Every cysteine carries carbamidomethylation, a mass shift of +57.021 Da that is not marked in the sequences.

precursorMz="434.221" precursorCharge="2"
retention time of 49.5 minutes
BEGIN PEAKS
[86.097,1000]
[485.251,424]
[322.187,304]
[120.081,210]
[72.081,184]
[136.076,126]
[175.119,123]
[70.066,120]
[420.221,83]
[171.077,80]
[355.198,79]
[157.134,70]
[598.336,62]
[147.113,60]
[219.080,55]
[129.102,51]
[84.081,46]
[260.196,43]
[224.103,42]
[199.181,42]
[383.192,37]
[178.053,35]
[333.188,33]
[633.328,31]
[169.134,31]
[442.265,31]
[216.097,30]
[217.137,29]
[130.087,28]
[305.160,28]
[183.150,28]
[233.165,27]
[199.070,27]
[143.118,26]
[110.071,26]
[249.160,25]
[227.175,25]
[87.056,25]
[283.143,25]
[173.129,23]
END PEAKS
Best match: [Gln->pyro-Glu]-QSALYFR (confidence 99%)
Modifications: cyclisation to pyroglutamate on the N-terminus
Chemical formula: C41H58N10O11
Theoretical neutral mass: 866.4287 Da
Explained intensity: 66%
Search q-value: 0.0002
Protein's organism: Psylliodes chrysocephalus
Fragment ions: imm. L/I 86.097; imm. F 120.081; imm. Y 136.076; a2 171.077; y1 175.119; b2 199.070; y2-NH3 305.160; y2 322.187; a4 355.198; b4 383.192; y3 485.251; y4 598.336
Likely also present: LLTNIINVSTGR/3 at m/z 434.26, with b2 227.175; y3 333.188; y4 420.221; b4 442.265; y6 633.328

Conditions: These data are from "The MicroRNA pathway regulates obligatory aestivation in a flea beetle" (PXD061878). Material from Psylliodes chrysocephalus was analysed. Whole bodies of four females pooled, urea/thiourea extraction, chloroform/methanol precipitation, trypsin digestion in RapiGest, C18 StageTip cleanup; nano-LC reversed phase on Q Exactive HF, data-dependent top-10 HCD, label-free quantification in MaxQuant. Experimental condition: material: whole body, adult females (pool of 4). Digestion was done with trypsin. The experiment used HCD for fragmentation.